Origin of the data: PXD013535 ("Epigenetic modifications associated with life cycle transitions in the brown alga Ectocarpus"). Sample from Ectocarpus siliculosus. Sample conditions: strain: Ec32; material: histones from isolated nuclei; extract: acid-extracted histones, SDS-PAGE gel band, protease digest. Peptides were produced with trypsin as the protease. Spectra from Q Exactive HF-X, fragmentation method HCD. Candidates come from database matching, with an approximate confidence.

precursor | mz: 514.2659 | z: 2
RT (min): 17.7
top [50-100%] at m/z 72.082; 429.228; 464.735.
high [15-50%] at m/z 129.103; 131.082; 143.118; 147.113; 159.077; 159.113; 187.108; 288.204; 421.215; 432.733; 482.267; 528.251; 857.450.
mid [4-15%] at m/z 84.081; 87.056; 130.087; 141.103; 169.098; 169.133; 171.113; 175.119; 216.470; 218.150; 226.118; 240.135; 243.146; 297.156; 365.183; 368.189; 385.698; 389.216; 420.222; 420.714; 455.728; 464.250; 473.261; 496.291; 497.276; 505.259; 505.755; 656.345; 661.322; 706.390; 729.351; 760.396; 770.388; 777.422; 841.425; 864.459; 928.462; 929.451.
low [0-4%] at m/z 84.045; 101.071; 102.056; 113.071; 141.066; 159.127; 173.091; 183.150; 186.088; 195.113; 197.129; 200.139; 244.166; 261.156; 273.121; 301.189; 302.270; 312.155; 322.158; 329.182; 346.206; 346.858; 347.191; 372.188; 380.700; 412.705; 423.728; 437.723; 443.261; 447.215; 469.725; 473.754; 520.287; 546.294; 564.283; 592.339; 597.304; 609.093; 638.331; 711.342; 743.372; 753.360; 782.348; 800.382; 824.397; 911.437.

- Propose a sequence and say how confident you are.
  VSANKYM[+15.9949]AK
Probability: 99%

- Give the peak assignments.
  72.082 imm V; 84.081 imm K-NH3; 87.056 imm N; 129.103 y1-H2O; 130.087 y1-NH3; 131.082 internal SA-CO; 141.066 internal SA-H2O; 147.113 y1; 159.077 internal SA; 159.113 a2; 169.098 b2-H2O; 186.088 internal AN; 187.108 b2; 200.139 y2-H2O; 218.150 y2; 240.135 b3-H2O; 243.146 internal NK; 273.121 internal SAN; 301.189 y3-CH4SO; 365.183 y3; 372.188 b4; 385.698 y6^2; 389.216 y7-CH4SO^2; 412.705 y7-NH3^2; 421.215 y7^2; 432.733 y8-CH4SO^2; 455.728 y8-H2O^2; 464.250 y4-CH4SO; 464.735 y8^2; 482.267 precursor-CH4SO^2; 505.259 precursor-H2O^2; 505.755 precursor-NH3^2; 528.251 y4; 656.345 y5; 706.390 y6-CH4SO; 753.360 y6-NH3; 770.388 y6; 777.422 y7-CH4SO; 824.397 y7-NH3; 841.425 y7; 864.459 y8-CH4SO; 911.437 y8-NH3; 928.462 y8

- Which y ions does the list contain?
  y1, y2, y3, y4, y5, y6, y7 and y8.

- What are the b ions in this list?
  b2 and b4.

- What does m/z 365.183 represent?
  At m/z 365.183: y3, corresponding to the last 3 residues (MAK), charge 1+.